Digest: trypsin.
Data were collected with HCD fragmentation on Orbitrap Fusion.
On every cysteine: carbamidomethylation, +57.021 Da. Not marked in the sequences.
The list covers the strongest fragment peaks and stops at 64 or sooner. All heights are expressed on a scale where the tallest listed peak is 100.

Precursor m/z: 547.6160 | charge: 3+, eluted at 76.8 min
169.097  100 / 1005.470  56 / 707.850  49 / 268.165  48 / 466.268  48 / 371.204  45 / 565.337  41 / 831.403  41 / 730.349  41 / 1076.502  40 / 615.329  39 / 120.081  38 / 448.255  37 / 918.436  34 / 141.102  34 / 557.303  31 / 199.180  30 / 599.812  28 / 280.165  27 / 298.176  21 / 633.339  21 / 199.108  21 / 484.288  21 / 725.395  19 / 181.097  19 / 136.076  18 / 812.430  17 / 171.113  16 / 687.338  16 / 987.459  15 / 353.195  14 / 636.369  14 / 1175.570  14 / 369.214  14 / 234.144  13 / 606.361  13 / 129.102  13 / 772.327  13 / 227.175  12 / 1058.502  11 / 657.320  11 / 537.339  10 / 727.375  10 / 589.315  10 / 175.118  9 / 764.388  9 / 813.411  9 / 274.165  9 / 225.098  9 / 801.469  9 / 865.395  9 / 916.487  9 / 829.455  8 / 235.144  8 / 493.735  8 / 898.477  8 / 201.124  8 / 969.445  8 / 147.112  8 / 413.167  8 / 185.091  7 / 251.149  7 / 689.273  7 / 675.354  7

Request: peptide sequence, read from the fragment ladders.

From precursor m/z 547.6160 and charge 3+, the neutral mass comes to 1639.826 Da.

y ladder as read from the C-terminus, with water plus a proton (19.018) as the base:
y1 147.112: +128.094 = K
y2 234.144: +87.032 = S
y3 371.204: +137.060 = H
y4 484.288: +113.084 = L/I
y5 615.329: +131.041 = M
y6 730.349: +115.020 = D
y7 831.403: +101.054 = T
y8 918.436: +87.033 = S
y9 1005.470: +87.034 = S
y10 1076.502: +71.032 = A
y11 1175.570: +99.068 = V
Gap from the last y ion to MH+: 465.26 = unidentified residues

b ladder as read from the N-terminus, with a proton (1.007) as the base:
b2 169.097: +168.090 = a mass that would fit A + P
b3 268.165: +99.068 = V
b5 466.268: +198.103 = a mass that would fit P + T
b6 565.337: +99.069 = V
b7 636.369: +71.032 = A

Sequence with mass gaps: {168.090}V{198.103}VASSTDMLHSK. L is written for L/I.

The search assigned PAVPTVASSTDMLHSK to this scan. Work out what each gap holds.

168.090: PA, 168.090 by calculation
198.103: PT, 198.100 by calculation
Its calculated mass is 1639.824 Da, and the precursor gives 1639.826.

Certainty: 99%
Ion assignments:
  147.112 y1+
  234.144 y2+
  371.204 y3+
  484.288 y4+
  615.329 y5+
  730.349 y6+
  831.403 y7+
  918.436 y8+
  1005.470 y9+
  1076.502 y10+
  1175.570 y11+
  687.338 y13++
  169.097 b2+
  268.165 b3+
  466.268 b5+
  565.337 b6+
  636.369 b7+
  129.102 y1-H2O+
  353.195 y3-H2O+
  987.459 y9-H2O+
  1058.502 y10-H2O+
  448.255 b5-H2O+
  141.102 a2+
  537.339 a6+
  171.113 int. AV
  181.097 int. PT-H2O
  199.108 int. PT
  201.124 int. TV
  225.098 int. HS
  251.149 int. LH
  280.165 int. VPT-H2O
  298.176 int. VPT
  369.214 int. AVPT